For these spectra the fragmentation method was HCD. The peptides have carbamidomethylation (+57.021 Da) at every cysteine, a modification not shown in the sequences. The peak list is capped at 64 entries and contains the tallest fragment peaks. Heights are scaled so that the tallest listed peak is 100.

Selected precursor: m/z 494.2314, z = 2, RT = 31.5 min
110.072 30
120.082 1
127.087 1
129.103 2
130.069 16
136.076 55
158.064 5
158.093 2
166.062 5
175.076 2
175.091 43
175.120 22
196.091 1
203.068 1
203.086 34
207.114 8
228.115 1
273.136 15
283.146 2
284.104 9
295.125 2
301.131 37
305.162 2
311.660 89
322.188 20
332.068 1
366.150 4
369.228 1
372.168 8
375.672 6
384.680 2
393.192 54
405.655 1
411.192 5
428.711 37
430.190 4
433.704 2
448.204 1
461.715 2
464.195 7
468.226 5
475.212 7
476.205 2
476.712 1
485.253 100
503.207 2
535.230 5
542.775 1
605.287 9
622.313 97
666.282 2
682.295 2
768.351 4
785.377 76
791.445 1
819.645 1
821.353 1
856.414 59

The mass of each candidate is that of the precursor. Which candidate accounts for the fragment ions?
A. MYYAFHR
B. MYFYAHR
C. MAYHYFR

Answer: C
Count the b and y ions that match: 3 for A, 3 for B and 12 for C.

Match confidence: 99%
Annotated peaks: 485.253 y3, 622.313 y4, 311.660 y4++, 785.377 y5, 856.414 y6, 136.076 immonium Y, 393.192 y5++, 175.091 a2, 301.131 internal YH, 428.711 y6++, 203.086 b2, 110.072 immonium H, 175.120 y1, 322.188 y2, 273.136 internal YH-CO, 605.287 y4-NH3, 372.168 internal AYH, 475.212 a4, 464.195 internal YHY, 468.226 y3-NH3, 535.230 internal AYHY, 768.351 y5-NH3, 366.150 b3, 503.207 b4, 305.162 y2-NH3, 158.093 y1-NH3, 384.680 y5-NH3++, 120.082 immonium F, 448.204 internal HYF